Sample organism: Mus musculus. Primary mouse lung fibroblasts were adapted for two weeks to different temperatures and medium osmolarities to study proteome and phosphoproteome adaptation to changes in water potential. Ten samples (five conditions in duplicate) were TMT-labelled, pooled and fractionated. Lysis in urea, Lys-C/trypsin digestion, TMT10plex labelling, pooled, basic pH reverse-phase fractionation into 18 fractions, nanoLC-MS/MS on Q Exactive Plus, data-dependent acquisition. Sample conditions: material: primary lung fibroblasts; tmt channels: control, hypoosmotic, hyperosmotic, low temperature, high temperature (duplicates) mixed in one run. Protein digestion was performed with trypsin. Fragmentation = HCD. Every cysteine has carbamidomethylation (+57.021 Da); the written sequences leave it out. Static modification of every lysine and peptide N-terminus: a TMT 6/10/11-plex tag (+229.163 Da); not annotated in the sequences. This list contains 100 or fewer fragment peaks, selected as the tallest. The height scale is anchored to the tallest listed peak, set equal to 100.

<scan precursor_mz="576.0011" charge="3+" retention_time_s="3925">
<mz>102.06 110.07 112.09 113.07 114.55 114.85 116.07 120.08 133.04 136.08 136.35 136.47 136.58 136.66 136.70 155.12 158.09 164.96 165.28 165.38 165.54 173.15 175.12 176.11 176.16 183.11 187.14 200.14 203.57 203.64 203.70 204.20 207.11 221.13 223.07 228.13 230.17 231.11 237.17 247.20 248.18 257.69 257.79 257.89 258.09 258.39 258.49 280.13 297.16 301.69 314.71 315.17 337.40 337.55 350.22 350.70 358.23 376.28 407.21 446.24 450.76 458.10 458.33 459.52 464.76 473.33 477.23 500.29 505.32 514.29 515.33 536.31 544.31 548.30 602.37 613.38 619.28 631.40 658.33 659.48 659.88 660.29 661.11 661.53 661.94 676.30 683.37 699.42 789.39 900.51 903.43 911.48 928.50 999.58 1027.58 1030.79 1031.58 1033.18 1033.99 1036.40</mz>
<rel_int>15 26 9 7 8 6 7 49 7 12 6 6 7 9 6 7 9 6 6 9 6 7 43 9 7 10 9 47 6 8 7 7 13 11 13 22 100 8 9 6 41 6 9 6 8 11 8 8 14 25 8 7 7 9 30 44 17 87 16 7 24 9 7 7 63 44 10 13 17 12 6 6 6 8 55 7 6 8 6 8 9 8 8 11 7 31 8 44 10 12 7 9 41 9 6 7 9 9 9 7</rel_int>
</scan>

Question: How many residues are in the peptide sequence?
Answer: Length: 11 residues.

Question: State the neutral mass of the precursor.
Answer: Multiplying (m/z − 1.00728) by 3 gives a neutral mass of 1724.981 Da.

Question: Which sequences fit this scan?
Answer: QRADVEVPPEK
How sure: 99%

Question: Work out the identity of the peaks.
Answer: 376.28 [y1], 505.32 [y2], 602.37 [y3], 301.69 [y3^2+], 699.42 [y4], 350.22 [y4^2+], 358.23 [b1], 350.70 [b4^2+], 928.50 [b6], 464.76 [b6^2+], 1027.58 [b7], 514.29 [b7^2+], 683.37 [b4-NH3], 911.48 [b6-NH3], 900.51 [a6], 999.58 [a7], 102.06 [E immonium], 112.09 [R-NH3 immonium], 230.17 [tag ion]

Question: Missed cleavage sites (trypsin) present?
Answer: 1 in total, after R2.